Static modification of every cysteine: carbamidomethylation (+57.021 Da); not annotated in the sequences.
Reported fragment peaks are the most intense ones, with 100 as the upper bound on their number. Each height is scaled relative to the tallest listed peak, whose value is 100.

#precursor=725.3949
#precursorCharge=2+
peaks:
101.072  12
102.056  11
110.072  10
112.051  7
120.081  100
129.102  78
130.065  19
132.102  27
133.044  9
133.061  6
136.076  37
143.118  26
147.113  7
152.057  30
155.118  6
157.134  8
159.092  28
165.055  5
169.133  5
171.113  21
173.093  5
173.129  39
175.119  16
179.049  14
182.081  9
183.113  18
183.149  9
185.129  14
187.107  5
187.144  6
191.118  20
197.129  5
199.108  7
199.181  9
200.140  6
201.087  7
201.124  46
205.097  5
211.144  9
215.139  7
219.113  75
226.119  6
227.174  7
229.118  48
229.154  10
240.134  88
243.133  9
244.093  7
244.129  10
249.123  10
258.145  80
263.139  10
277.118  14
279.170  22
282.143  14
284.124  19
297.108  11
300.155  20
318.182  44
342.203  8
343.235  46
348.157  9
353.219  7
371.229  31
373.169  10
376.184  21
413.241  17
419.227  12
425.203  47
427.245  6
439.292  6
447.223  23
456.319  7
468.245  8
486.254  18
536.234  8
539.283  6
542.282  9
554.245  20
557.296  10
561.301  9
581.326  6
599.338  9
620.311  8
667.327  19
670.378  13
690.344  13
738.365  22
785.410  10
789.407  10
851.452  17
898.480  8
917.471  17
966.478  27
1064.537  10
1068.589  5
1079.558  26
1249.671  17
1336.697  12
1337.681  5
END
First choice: LSGLLDLALEKDY
Certainty: 0.99
Other possibilities: none in contention
Formula: C66H108N14O22
Precursor mass error: -0.7 ppm
Intensity explained: 40%
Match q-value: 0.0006
Precursor neutral mass: 1448.775 Da
Peptide ends: one end was not made by the enzyme
Stretches of unproven order: none
Fragment matches:
182.081 y1 +Y
297.108 y2 +D
425.203 y3 +K
554.245 y4 +E
667.327 y5 +L
738.365 y6 +A
851.452 y7 +L
966.478 y8 +D
1079.558 y9 +L
1249.671 y11 +GL
1336.697 y12 +S
201.124 b2 +LS
258.145 b3 +G
371.229 b4 +L
599.338 b6 +LD
536.234 y4-H2O
183.113 b2-H2O
240.134 b3-H2O
353.219 b4-H2O
581.326 b6-H2O
173.129 a2
343.235 a4
300.155 internal DLA
342.203 internal LLD
373.169 internal EKD
413.241 internal LDLA
486.254 internal LEKD
102.056 Imm-E
136.076 Imm-Y

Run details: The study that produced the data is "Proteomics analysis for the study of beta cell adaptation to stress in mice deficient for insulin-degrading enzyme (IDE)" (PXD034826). Sample species: Mus musculus. Sample conditions: strain: NOD; material: pancreatic islets. Protein digestion was performed with trypsin. The spectra were recorded on timsTOF. The software merged each recognised isotope cluster into one peak at charge 1.